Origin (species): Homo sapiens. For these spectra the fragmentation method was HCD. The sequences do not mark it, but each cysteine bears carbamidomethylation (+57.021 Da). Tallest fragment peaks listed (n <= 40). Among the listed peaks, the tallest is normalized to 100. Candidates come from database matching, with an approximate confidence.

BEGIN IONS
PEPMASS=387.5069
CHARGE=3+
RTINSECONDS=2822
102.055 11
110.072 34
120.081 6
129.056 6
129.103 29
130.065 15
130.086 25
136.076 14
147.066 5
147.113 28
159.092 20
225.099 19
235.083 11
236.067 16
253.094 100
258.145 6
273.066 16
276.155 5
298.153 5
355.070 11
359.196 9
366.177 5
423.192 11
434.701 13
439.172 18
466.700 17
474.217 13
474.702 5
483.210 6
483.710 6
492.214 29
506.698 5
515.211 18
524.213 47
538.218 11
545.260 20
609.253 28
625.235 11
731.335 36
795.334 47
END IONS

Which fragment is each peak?
mz,ion
102.055,imm(E)
110.072,imm(H)
129.103,y1-H2O+
130.086,y1-NH3+
147.113,y1+
159.092,imm(W)
225.099,internal DH-CO
253.094,internal DH
258.145,y2-H2O+
276.155,y2+
366.177,b3+
423.192,y3+
434.701,y7-CH4SO++
439.172,internal DHW
466.700,y7++
474.217,y4-CH4SO+
492.214,y8-CH4SO++
515.211,y8-H2O++
524.213,y8++
538.218,y4+
545.260,y5-CH4SO+
609.253,y5+
731.335,y6-CH4SO+
795.334,y6+

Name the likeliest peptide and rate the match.
LDHWADM[+15.9949]EK
Estimated confidence: 0.99
Not ruled out: none

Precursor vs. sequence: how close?
Since the calculated m/z is 387.5062, the error works out to +1.8 ppm.

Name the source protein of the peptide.
Acyl-coenzyme A synthetase ACSM2A, mitochondrial (ACSM2A, Q08AH3), residues 51 to 59; it is shared, with other genes numbering 1.

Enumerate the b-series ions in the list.
b3.